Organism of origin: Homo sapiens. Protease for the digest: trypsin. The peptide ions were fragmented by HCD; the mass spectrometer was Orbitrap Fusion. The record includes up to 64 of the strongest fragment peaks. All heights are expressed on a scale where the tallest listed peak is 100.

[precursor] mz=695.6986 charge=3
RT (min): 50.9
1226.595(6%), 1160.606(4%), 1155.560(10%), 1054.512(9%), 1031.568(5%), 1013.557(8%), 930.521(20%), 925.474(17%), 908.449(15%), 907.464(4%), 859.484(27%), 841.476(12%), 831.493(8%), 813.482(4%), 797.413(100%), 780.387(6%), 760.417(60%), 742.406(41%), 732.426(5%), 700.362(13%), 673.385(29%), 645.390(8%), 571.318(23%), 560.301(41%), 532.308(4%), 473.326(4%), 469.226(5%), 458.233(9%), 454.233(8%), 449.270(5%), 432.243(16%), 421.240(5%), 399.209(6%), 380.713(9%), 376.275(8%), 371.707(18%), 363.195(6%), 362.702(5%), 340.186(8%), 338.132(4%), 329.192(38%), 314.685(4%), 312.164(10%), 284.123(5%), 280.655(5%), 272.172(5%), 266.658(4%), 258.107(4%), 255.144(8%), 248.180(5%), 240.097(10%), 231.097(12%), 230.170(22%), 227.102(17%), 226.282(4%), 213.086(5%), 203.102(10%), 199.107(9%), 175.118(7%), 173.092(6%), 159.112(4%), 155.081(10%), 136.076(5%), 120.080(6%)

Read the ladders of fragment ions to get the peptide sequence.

At charge 3+, a precursor m/z of 695.6986 gives a neutral mass of 2084.074 Da.

Start at 19.018 (water plus a proton) and follow the y series from the C-terminus:
y1 175.118: +156.100 = R
y2 272.172: +97.054 = P
y3 329.192: +57.020 = G
y4 458.233: +129.041 = E
y5 571.318: +113.085 = L/I
y6 700.362: +129.044 = E
y7 797.413: +97.051 = P
y8 925.474: +128.061 = Q
y9 1054.512: +129.038 = E
y10 1155.560: +101.048 = T
y11 1226.595: +71.035 = A
Gap from the last y ion to MH+: 858.49 = a stretch that the mass alone does not identify

Reading the b ions from the N-terminus, with a proton (1.007) as the start:
b? 432.243: +431.236 = a mass that would fit A + M, or D + S, after taking off the terminal +229.16
b? 560.301: +128.058 = Q
b? 673.385: +113.084 = L/I
b? 760.417: +87.032 = S
b? 859.484: +99.067 = V
b? 930.521: +71.037 = A
b? 1031.568: +101.047 = T
b? 1160.606: +129.038 = E

Reading, N- to C-terminus: <431.236>QLSVATEQPELEGPR (unresolved stretches are given as masses). L stands for leucine or isoleucine, which have the same mass.

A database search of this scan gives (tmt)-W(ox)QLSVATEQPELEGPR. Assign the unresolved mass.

Gap 431.236 -> (tmt)-W(ox) (431.237)
Calculated mass 2084.074 Da; observed 2084.074 Da.

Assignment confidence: very likely, 90%
Marked peaks:
175.12	y1
272.17	y2
329.19	y3
458.23	y4
571.32	y5
700.36	y6
797.41	y7
399.21	y7^2
925.47	y8
1054.51	y9
1155.56	y10
1226.60	y11
432.24	b1
560.30	b2
673.39	b3
760.42	b4
859.48	b5
930.52	b6
1031.57	b7
1160.61	b8
255.14	y2-NH3
312.16	y3-NH3
780.39	y7-NH3
907.46	y8-H2O
908.45	y8-NH3
454.23	y8-H2O^2
742.41	b4-H2O
841.48	b5-H2O
1013.56	b7-H2O
532.31	a2
645.39	a3
732.43	a4
831.49	a5
155.08	int(GP)
173.09	int(AT)
199.11	int(PE-CO)
203.10	int(TE-CO)
213.09	int(TE-H2O)
227.10	int(PE)
231.10	int(TE)
240.10	int(EQ-H2O)
258.11	int(EQ)
284.12	int(EGP)
340.19	int(PEL)
469.23	int(PELE)
230.17	intact tag